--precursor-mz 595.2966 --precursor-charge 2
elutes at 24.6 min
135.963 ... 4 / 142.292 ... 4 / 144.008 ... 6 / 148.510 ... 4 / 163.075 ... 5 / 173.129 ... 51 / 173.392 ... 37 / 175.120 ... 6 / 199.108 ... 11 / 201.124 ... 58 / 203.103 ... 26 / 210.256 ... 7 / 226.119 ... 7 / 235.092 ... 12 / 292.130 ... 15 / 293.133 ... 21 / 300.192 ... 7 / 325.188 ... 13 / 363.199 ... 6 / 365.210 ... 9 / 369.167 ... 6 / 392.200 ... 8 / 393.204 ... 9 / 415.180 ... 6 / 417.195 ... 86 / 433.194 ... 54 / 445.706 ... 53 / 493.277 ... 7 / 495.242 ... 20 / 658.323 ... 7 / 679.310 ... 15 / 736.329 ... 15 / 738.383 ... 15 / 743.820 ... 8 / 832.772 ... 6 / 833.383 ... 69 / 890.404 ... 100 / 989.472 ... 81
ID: TVVGPGPEYDR
Certainty: 99%
Alternatives: none close
Modified residues: none
Formula: C52H80N14O18
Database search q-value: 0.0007
Protein: MarR family protein (FEAC_01710, A0A0D8FYL0)
Taxon: Ferrimicrobium acidiphilum
Order not shown by the fragments: T1-V2, P7-D10
Annotated peaks: 173.129 = a2, 175.120 = y1, 201.124 = b2, 300.192 = b3, 417.195 = y7^2, 445.706 = y8^2, 493.277 = b6-H2O, 495.242 = y9^2, 679.310 = y5, 736.329 = y6, 833.383 = y7, 890.404 = y8, 989.472 = y9

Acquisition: The biological material was derived from Ferrimicrobium acidiphilum DSM 19497. Recorded for this sample: run type: fraction series; strain: DSM 19497; material: cells; fraction: basic reverse phase fraction 03. Cleavage enzyme: trypsin. Acquisition: HCD on Orbitrap Fusion.